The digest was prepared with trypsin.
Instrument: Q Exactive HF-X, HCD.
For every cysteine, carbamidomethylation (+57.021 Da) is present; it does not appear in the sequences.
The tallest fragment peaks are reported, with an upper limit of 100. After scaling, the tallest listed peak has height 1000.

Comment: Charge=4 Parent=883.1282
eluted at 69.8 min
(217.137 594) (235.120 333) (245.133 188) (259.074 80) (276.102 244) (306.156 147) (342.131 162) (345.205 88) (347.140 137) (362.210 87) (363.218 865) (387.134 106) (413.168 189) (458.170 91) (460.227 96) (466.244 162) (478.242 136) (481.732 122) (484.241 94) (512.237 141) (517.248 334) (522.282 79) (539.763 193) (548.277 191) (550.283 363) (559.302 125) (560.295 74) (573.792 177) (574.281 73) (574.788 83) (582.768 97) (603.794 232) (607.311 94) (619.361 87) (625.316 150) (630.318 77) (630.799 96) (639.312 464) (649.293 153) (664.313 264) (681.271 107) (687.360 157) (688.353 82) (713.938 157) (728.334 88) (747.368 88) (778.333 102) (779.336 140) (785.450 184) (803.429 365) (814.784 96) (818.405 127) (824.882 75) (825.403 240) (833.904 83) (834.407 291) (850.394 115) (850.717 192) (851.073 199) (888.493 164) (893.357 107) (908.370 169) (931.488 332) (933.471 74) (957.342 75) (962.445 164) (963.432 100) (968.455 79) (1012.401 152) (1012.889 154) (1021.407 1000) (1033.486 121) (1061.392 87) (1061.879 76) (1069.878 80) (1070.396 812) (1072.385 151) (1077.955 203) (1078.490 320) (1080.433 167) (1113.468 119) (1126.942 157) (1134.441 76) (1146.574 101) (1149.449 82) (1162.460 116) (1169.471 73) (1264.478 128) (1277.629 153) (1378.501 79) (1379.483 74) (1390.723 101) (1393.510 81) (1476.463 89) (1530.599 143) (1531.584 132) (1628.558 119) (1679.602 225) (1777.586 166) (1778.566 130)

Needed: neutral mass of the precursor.
Take the m/z, subtract 1.00728, multiply what remains by 4, and you get 3528.484 Da.

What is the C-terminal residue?
That is lysine (K).

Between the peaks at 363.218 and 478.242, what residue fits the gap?
Peak-to-peak difference 115.024; matches aspartate (D), residue mass 115.027.

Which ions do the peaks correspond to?
363.218	y3
478.242	y4
664.313	y6
779.336	y7
908.370	y8
1080.433	y10
1628.558	y14
814.784	y14²⁺
957.342	y17²⁺
1070.396	y19²⁺
713.938	y19³⁺
1126.942	y20²⁺
1162.460	y21²⁺
245.133	b2
550.283	b5
803.429	b8
931.488	b9
466.244	b9²⁺
539.763	b10²⁺
603.794	b11²⁺
1277.629	b12
639.312	b12²⁺
345.205	y3-H2O
1149.449	y11-H3PO4
1264.478	y12-H3PO4
1393.510	y13-H3PO4
1530.599	y14-H3PO4
1021.407	y19-H3PO4²⁺
1061.392	y19-H2O²⁺
1061.879	y19-NH3²⁺
1077.955	y20-H3PO4²⁺
1113.468	y21-H3PO4²⁺
630.799	b12-NH3²⁺
217.137	a2
235.120	int(PH)
276.102	int(QM[+15.9949])
306.156	int(PHA)
342.131	int(PED)
347.140	int(M[+15.9949]QA)
413.168	int(PEDA)
460.227	int(M[+15.9949]QAI)
512.237	int(PEDAV)
559.302	int(PHAPGV)
649.293	int(PEDAVH)

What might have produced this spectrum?
MLPHAPGVQM[+15.9949]QAIPEDAVHEDS[+79.9663]GDEDGEDPDK[+4.0251], probability 99%

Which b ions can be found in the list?
b2, b5, b8, b9, b10, b11 and b12.

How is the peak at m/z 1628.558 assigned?
The ion at m/z 1628.558 is y14, corresponding to the last 14 residues (HEDSGDEDGEDPDK), charge 1+.

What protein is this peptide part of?
Histone deacetylase 2 (HDAC2, Q92769), residues 373 to 404.